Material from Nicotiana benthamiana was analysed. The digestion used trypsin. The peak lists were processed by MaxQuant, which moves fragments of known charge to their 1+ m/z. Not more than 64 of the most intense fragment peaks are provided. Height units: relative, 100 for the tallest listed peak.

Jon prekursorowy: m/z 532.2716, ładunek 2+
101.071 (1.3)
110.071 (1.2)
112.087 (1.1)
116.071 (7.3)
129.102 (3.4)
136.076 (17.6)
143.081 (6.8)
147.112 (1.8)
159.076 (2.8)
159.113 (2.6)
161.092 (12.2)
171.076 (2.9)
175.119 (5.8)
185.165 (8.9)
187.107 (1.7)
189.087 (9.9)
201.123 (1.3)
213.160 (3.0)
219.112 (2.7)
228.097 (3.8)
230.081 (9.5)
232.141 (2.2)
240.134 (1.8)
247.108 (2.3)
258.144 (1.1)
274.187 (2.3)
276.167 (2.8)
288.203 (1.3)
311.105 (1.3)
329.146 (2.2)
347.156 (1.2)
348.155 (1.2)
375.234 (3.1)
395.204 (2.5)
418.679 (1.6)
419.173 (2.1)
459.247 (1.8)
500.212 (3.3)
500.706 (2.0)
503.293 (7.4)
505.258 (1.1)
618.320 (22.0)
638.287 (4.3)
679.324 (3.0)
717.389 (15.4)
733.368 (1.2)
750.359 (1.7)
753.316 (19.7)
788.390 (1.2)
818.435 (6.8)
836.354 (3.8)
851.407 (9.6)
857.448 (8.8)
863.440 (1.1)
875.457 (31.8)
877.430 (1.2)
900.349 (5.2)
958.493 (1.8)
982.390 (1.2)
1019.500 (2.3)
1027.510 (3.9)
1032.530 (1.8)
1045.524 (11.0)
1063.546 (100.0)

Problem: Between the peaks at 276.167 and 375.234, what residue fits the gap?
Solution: The observed gap, 99.067, agrees with the residue mass of valine (V), 99.068.

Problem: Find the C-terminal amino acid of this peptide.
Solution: That is arginine (R).

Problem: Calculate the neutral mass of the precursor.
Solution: Using (m/z − 1.00728) × 2, the mass is 1062.529 Da.

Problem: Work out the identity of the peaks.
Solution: y8 875.457 | y5 618.320 | y6 717.389 | a2 161.092 | b2 189.087 | y8-H2O 857.448 | y4 503.293 | y7 818.435 | y1 175.119 | b3-H2O 228.097 | y3 375.234 | b2-H2O 171.076 | y2 276.167 | b4-H2O 329.146 | internal-GTV-H2O 240.134 | y9-H2O 958.493 | Q immonium 101.071 | b4 347.156 | internal-GTV 258.144 | R-NH3 immonium 112.087

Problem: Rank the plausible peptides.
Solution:
1. STGTVDQVTR, confident